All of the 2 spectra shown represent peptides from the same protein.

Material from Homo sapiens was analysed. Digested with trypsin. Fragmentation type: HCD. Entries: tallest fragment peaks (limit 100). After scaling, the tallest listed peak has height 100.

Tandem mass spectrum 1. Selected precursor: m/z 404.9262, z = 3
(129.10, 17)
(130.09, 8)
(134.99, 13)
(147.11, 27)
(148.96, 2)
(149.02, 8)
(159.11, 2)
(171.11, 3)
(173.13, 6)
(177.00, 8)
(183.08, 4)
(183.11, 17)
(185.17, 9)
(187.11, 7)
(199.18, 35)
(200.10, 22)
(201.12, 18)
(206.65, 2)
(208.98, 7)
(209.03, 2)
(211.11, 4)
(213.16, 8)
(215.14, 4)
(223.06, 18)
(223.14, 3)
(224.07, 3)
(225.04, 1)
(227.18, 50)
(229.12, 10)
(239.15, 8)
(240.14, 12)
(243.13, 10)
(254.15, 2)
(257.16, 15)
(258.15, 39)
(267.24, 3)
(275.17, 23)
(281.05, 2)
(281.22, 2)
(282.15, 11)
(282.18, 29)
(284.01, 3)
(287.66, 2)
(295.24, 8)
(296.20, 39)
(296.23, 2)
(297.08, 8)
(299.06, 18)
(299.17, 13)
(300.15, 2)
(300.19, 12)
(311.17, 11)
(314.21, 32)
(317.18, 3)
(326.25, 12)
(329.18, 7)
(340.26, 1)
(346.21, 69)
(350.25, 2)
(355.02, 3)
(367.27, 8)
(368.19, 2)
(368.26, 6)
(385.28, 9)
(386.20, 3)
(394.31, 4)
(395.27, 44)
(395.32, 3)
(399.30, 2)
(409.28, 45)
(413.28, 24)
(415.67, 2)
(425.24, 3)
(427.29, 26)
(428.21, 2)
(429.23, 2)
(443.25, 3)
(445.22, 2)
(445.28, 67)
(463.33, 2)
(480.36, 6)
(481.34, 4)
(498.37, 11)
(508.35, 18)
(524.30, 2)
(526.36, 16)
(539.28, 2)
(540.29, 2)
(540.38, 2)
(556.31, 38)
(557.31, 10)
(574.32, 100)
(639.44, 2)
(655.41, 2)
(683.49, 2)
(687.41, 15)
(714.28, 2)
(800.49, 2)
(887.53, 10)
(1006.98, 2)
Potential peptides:
* ILVSLIEVAQK	0.99
Annotation: y1 147.11; y2 275.17; y3 346.21; y4 445.28; y4++ 223.14; y5 574.32; y5++ 287.66; y6 687.41; y7 800.49; y8 887.53; b2 227.18; b3 326.25; b4 413.28; b5 526.36; b6 639.44; y1-H2O 129.10; y1-NH3 130.09; y2-H2O 257.16; y2-NH3 258.15; y3-NH3 329.18; y5-H2O 556.31; b4-H2O 395.27; b5-H2O 508.35; a2 199.18; a4 385.28; a5 498.37; int(VS-CO) 159.11; int(VA) 171.11; int(SL-CO) 173.13; int(SL-H2O) 183.11; int(LV-CO) 185.17; int(VS) 187.11; int(AQ) 200.10; int(SL) 201.12; int(EV-H2O) 211.11; int(LV) 213.16; int(IE-CO) 215.14; int(EV) 229.12; int(IE) 243.13; int(LVS-H2O) 282.18; int(SLI-H2O) 296.20; int(VAQ) 299.17; int(LVS) 300.19; int(SLI) 314.21; int(SLIE) 443.25

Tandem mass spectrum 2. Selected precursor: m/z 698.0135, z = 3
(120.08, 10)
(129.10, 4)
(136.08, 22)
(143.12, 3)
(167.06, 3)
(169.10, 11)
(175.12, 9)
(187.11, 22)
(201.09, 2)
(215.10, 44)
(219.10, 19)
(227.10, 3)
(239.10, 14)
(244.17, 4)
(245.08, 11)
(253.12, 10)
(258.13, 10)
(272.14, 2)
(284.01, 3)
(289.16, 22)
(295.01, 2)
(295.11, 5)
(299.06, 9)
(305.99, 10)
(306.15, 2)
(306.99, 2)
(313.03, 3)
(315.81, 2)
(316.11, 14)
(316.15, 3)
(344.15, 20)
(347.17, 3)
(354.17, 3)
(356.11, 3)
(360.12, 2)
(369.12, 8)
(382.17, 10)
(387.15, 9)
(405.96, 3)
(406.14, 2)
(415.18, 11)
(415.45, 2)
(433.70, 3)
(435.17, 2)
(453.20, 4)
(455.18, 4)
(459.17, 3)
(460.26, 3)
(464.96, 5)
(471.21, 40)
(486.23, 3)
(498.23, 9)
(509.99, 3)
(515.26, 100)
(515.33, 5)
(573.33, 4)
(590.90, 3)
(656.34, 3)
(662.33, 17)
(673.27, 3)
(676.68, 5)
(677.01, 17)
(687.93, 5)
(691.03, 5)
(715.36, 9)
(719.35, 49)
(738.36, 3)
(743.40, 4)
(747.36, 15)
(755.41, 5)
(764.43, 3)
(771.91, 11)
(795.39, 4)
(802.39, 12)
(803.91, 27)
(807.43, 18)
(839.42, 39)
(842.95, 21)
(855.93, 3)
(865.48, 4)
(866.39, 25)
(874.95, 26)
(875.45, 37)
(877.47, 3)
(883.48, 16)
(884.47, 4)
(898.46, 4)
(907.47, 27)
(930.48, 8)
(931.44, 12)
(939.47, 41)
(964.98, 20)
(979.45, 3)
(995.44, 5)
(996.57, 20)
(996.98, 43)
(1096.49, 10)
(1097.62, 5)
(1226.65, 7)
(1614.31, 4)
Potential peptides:
* VDEAALRQLTEM[Oxidation]GFPENR	0.99
Annotation: y1 175.12; y2 289.16; y4 515.26; y4++ 258.13; y5 662.33; y6 719.35; y7 866.39; y7++ 433.70; y8 995.44; y9 1096.49; y12++ 747.36; y13++ 803.91; y14++ 839.42; y15++ 874.95; y16++ 939.47; y17++ 996.98; b2 215.10; b3 344.15; b4 415.18; b5 486.23; b7 755.41; b8 883.48; b9 996.57; b10 1097.62; b11 1226.65; y2-NH3 272.14; y4-NH3 498.23; y7-CH4SO 802.39; y12-H2O++ 738.36; y13-CH4SO++ 771.91; y13-NH3++ 795.39; y14-CH4SO++ 807.43; y15-CH4SO++ 842.95; y16-CH4SO++ 907.47; y17-CH4SO++ 964.98; a2 187.11; a3 316.15; p-CH4SO+++ 676.68; int(EA) 201.09; int(PE) 227.10; int(DE) 245.08; int(DEA) 316.11; int(DEAA) 387.15; immonium F 120.08; y15++ 13C 875.45

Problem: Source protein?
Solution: Ubiquitin-associated domain-containing protein 1 (UBAC1, Q9BSL1).

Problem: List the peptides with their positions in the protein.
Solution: ILVSLIEVAQK (155-165), VDEAALRQLTEMGFPENR (192-209).

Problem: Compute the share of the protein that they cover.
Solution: Covered residues: 29/405 (7%).